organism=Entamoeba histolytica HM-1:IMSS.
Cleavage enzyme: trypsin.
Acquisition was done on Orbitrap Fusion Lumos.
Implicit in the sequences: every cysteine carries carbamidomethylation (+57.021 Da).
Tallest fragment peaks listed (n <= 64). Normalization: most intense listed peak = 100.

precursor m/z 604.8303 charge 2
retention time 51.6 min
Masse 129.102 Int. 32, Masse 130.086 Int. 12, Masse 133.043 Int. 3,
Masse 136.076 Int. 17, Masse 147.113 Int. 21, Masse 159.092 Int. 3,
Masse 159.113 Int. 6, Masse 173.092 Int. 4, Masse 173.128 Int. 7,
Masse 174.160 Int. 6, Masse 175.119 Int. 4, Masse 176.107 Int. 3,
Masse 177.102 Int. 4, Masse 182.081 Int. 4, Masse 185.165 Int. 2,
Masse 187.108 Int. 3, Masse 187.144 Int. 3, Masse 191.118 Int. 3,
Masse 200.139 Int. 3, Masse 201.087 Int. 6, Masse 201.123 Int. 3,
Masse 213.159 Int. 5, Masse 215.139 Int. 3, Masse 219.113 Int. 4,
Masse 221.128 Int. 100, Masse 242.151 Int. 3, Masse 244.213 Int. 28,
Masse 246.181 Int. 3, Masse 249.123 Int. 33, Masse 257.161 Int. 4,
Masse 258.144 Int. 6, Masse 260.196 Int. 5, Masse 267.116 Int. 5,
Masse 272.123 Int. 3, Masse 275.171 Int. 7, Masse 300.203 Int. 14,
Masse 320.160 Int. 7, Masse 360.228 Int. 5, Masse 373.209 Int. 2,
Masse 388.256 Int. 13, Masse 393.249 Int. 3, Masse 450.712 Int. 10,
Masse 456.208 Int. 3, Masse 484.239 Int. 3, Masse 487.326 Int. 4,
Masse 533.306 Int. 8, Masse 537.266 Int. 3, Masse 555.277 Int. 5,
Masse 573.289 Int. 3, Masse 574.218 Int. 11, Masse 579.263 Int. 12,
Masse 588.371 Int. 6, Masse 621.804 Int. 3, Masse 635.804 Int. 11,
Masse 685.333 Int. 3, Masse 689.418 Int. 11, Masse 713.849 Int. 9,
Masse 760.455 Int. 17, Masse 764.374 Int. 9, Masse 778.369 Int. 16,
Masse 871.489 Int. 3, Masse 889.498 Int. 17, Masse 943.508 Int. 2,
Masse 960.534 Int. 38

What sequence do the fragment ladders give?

Since the precursor at m/z 604.8303 has charge 2+, its neutral mass is 1207.646 Da.

y ladder from the C-terminus, baseline water + proton = 19.018:
y1 147.113: +128.095 = K
y2 275.171: +128.058 = Q
y3 388.256: +113.085 = L/I
y4 487.326: +99.070 = V
y5 588.371: +101.045 = T
y6 689.418: +101.047 = T
y7 760.455: +71.037 = A
y8 889.498: +129.043 = E
y9 960.534: +71.036 = A
Remaining mass between the last y ion and MH+: 248.12 = a gap consistent with F + T

Here is the b series, read from the N-terminus and starting from a proton (1.007):
b2 249.123: +248.116 = a gap consistent with F + T
b3 320.160: +71.037 = A

Partial sequence: <248.116>AEATTVLQK. Any L could be I.

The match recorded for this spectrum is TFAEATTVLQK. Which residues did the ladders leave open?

The gap of 248.116 is TF, calculated 248.116.
Its calculated mass is 1207.645 Da, and the precursor gives 1207.646.

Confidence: firm
Peak labels: {"147.113": "y1", "275.171": "y2", "388.256": "y3", "487.326": "y4", "588.371": "y5", "689.418": "y6", "760.455": "y7", "889.498": "y8", "960.534": "y9", "249.123": "b2", "320.160": "b3", "129.102": "y1-H2O", "130.086": "y1-NH3", "257.161": "y2-H2O", "258.144": "y2-NH3", "871.489": "y8-H2O", "943.508": "y9-NH3", "221.128": "a2", "173.092": "AT internal", "173.128": "TV-CO internal", "185.165": "VL-CO internal", "191.118": "FA-CO internal", "201.087": "AE internal", "201.123": "TV internal", "213.159": "VL internal", "219.113": "FA internal", "242.151": "LQ internal", "272.123": "AEA internal", "373.209": "ATTV internal"}